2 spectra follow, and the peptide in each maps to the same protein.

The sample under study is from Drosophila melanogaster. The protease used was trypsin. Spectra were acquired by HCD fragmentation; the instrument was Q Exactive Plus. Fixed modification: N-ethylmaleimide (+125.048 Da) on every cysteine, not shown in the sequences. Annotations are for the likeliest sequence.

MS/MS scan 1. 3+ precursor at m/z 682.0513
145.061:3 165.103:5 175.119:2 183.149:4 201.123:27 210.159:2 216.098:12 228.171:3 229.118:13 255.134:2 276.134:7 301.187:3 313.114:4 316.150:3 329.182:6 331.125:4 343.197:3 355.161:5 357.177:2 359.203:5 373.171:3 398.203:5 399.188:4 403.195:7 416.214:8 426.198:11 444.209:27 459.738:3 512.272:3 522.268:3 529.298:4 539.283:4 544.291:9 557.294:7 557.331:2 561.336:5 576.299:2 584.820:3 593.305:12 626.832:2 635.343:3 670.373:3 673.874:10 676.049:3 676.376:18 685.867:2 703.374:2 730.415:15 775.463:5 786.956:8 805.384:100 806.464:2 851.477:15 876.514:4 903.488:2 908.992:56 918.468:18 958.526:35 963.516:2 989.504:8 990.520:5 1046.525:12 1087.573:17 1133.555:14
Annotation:
908.992,y16^2
958.526,y17^2
676.376,precursor-17^3
851.477,y15^2
730.415,y13^2
673.874,y12^2
786.956,y14^2
561.336,y5
775.463,y7
876.514,y8
584.820,b10^2
676.049,precursor-18^3
343.197,b3
635.343,b11^2
228.171,b2
175.119,y1
685.867,b12^2
626.832,b11-17^2
210.159,b2-18
Candidate peptides:
#1 KVDEIIGRQETTLSLVSR (firm, 99%)
Probably co-isolated: DLSGALPDAYSPR, charge 2, m/z 681.34; its peaks: b2 229.118, b3 316.150, y3 359.203, b4 373.171, b5 444.209, y4 522.268, b6 557.294, y5 593.305, y7 805.384, y8 918.468, y9 989.504, y10 1046.525, y11 1133.555

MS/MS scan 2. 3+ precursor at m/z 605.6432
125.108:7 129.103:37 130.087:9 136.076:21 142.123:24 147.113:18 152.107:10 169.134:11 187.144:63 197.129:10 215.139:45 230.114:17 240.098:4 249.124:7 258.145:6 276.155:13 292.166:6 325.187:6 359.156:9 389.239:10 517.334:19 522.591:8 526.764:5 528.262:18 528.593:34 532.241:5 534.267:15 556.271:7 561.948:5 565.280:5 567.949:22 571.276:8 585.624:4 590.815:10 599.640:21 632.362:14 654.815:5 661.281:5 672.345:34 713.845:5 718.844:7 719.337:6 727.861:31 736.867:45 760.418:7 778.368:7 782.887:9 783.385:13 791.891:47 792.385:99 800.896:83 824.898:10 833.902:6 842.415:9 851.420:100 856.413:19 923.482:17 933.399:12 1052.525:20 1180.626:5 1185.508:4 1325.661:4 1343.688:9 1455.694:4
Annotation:
851.420,y13^2
792.385,y12-17^2
800.896,y12^2
187.144,a2
791.891,y12-18^2
736.867,y11^2
215.139,b2
129.103,y1-18
672.345,y10^2
727.861,y11-18^2
567.949,y13^3
599.640,precursor-18^3
136.076,immonium Y
1052.525,y8
517.334,y4
147.113,y1
230.114,int TQ
923.482,y7
534.267,y12^3
632.362,y5
276.155,y2
389.239,y3
197.129,b2-18
590.815,y9^2
359.156,int TQE
1343.688,y10
842.415,y13-18^2
130.087,y1-17
760.418,y6
258.145,y2-18
292.166,int YK
325.187,b3-18
526.764,y8^2
1180.626,y9
713.845,b11^2
1455.694,y11-17
Candidate peptides:
#1 LTQEYKEYQDKLEK (firm, 99%)

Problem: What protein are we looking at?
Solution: Ergic53, isoform A (ergic53, Q9V3A8).

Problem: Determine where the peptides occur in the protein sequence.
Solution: LTQEYKEYQDKLEK (275-288), KVDEIIGRQETTLSLVSR (339-356).

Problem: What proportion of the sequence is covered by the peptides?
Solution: covered=32; length=512 residues; coverage=6%